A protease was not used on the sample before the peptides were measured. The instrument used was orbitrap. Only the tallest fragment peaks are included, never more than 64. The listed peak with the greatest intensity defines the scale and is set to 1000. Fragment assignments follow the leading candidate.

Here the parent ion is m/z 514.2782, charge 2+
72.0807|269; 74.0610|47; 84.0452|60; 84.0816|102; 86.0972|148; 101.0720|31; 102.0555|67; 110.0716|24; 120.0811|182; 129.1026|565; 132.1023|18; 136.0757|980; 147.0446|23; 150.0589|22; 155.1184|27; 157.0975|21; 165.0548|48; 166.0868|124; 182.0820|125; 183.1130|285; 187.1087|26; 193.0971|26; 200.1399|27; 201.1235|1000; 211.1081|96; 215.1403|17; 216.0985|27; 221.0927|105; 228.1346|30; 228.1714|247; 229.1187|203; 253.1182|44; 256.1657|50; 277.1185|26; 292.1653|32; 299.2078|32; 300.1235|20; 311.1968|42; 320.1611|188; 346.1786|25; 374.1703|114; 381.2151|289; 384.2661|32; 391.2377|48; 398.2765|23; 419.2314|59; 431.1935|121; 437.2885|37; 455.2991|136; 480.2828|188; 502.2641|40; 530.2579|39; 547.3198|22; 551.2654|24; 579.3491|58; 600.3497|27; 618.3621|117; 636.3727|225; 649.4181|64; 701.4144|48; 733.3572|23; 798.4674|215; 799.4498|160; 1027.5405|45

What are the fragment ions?
182.0820	y1
253.1182	y2
381.2151	y3
480.2828	y4
579.3491	y5
636.3727	y6
799.4498	y7
229.1187	b2
211.1081	b2-H2O
374.1703	b3-H2O
431.1935	b4-H2O
530.2579	b5-H2O
102.0555	a1
201.1235	a2
129.1026	internal GV-CO
157.0975	internal GV
193.0971	internal YG-CO
200.1399	internal KA
221.0927	internal YG
228.1714	internal VK
256.1657	internal GVV
299.2078	internal VKA
320.1611	internal VYG
398.2765	internal VVKA
419.2314	internal VYGV
72.0807	immonium V
84.0452	immonium E-H2O
84.0816	immonium K-NH3
136.0757	immonium Y

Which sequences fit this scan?
EVYGVVKAY
Chance of being right: 99%

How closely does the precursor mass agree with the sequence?
We calculate m/z 514.2766, so the error is +3.2 ppm.

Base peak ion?
m/z: 201.1235 | Ion: a2 | Description: the first 2 residues (EV), charge 1+, minus CO